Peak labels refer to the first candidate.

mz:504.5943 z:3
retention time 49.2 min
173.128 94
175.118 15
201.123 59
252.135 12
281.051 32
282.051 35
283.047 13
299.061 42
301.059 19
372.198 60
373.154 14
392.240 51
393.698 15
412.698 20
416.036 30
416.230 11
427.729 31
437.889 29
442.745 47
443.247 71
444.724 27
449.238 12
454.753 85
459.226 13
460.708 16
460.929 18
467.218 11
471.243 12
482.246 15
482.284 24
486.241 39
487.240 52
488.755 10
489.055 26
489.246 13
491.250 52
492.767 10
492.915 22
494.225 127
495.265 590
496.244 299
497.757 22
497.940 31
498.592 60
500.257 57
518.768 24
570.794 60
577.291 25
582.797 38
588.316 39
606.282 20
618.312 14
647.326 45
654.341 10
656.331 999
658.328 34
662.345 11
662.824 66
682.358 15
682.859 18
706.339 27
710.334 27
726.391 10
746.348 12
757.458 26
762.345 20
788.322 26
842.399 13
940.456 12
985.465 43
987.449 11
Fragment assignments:
  173.13 a2
  175.12 y1
  201.12 b2
  372.20 y3
  393.70 y7²⁺
  427.73 b7²⁺
  437.89 y11³⁺
  459.23 b4-NH3
  471.24 b8²⁺
  482.25 y4-H2O
  497.76 b9-H2O²⁺
  498.59 precursor-H2O³⁺
  500.26 y4
  518.77 y9²⁺
  570.79 b10²⁺
  582.80 y10²⁺
  647.33 y11-H2O²⁺
  656.33 y11²⁺
  658.33 y6
  726.39 b6
Peptide call: SIFQHIQSAQS(-18.01)QR (probable, 85%)
Theoretical neutral mass: 1510.7641 Da
Error: -2.0 ppm
Explained intensity: 42%
Backbone bonds with an ion: 9 of 12
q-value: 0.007
Protein match: Thyroid hormone receptor-associated protein 3 (Thrap3, Q569Z6)
Location: 606-618
Organism: Mus musculus
Order not shown by the fragments: S1-I2, H5-I6, S11-Q12

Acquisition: Taxon: Mus musculus. Sample details: strain: mouse embryonic stem cells; material: nuclear extract; treatment: DSSO cross-linking; extract: anti-ARID1A immunoprecipitation, high-pH reversed-phase fractionated. The peptides come from proteins digested with trypsin. Instrument used: Orbitrap Fusion Lumos. Fragmentation used: CID.